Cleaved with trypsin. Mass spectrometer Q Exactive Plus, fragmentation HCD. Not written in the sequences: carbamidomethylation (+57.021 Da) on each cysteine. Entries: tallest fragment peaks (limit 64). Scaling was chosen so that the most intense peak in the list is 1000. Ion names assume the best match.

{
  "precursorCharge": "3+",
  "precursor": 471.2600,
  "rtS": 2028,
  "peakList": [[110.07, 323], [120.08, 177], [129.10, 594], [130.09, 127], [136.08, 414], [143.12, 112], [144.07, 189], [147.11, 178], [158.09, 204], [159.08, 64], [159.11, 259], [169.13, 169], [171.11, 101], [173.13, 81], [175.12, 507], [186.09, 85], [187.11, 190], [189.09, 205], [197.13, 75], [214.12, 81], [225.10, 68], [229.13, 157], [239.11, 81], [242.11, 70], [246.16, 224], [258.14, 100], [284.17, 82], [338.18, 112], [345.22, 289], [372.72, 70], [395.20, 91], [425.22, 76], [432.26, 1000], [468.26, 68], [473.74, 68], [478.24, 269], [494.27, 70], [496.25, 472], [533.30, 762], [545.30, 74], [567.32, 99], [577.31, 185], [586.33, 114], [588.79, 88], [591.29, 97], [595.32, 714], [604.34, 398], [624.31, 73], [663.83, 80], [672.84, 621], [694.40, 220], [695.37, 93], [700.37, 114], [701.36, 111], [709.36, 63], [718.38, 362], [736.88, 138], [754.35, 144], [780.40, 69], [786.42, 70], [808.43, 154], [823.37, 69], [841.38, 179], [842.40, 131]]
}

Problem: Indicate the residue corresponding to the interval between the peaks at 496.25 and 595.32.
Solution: The residue matching the gap of 99.07 is valine (V), residue mass 99.07.

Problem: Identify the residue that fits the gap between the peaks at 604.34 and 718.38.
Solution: It works out to 114.04, which fits asparagine (N) (residue mass 114.04).

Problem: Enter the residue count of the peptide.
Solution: Peptide length = 14 residues.

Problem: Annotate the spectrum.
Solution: 175.12 -> y1 +R, 246.16 -> y2 +A, 345.22 -> y3 +V, 432.26 -> y4 +S, 533.30 -> y5 +T, 604.34 -> y6 +A, 718.38 -> y7 +N, 338.18 -> b3 +VTH, 425.22 -> b4 +S, 496.25 -> b5 +A, 595.32 -> b6 +V, 808.43 -> b8 +VN, 158.09 -> y1-17, 229.13 -> y2-17, 586.33 -> y6-18, 700.37 -> y7-18, 701.36 -> y7-17, 478.24 -> b5-18, 577.31 -> b6-18, 173.13 -> a2, 468.26 -> a5, 567.32 -> a6, 143.12 -> AV-28 internal, 159.08 -> SA internal, 159.11 -> SV-28 internal, 171.11 -> AV internal, 186.09 -> NA internal, 187.11 -> SV internal, 189.09 -> TS internal, 214.12 -> VN internal, 225.10 -> HS internal, 239.11 -> TH internal, 258.14 -> SAV internal, 395.20 -> HSAV internal, 110.07 -> immonium H

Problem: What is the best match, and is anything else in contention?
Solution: VTHSAVVNATSVAR (confidence 0.99)

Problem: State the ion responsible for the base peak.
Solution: You are looking at y4 at m/z 432.26, which corresponds to the last 4 residues (SVAR), charge 1+.

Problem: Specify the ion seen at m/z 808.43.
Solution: m/z 808.43, ion b8, the first 8 residues (VTHSAVVN), charge 1+.

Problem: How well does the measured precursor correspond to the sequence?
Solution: The expected m/z is 471.2599, making the error +0.2 ppm.

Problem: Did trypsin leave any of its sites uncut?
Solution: No missed cleavages.